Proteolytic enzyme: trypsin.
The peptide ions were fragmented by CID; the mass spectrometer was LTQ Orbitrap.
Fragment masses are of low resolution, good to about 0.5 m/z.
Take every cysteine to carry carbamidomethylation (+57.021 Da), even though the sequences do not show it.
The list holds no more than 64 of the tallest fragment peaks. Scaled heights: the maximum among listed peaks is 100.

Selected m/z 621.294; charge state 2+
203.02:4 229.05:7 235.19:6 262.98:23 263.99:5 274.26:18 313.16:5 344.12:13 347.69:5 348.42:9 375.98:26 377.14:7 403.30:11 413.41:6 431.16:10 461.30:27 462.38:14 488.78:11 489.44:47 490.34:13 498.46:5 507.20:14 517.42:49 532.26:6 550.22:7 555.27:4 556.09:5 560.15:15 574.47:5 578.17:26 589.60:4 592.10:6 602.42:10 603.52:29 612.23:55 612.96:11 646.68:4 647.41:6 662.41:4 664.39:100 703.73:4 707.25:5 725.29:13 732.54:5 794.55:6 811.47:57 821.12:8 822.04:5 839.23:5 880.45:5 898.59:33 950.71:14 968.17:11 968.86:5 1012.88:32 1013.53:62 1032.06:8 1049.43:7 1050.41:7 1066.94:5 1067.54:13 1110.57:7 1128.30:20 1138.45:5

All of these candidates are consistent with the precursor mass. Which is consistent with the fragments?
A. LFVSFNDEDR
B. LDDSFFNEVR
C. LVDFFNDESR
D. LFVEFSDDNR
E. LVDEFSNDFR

B: LDDSFFNEVR. Matching b and y ions: 2 for A, 17 for B, 2 for C, 4 for D and 2 for E.

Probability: 0.99
Identified fragments: {"y2": 274.26, "y3": 403.30, "y4": 517.42, "y5": 664.39, "y6": 811.47, "y7": 898.59, "y8": 1013.53, "y8(2+)": 507.20, "y9": 1128.30, "b2": 229.05, "b3": 344.12, "b4": 431.16, "b5": 578.17, "b6": 725.29, "b7": 839.23, "b9": 1067.54, "y5-NH3": 647.41, "y6-NH3": 794.55, "y7-H2O": 880.45, "y9-H2O": 1110.57, "b4-H2O": 413.41, "b5-H2O": 560.15, "b6-H2O": 707.25, "b9-H2O": 1049.43, "p-H2O(2+)": 612.23}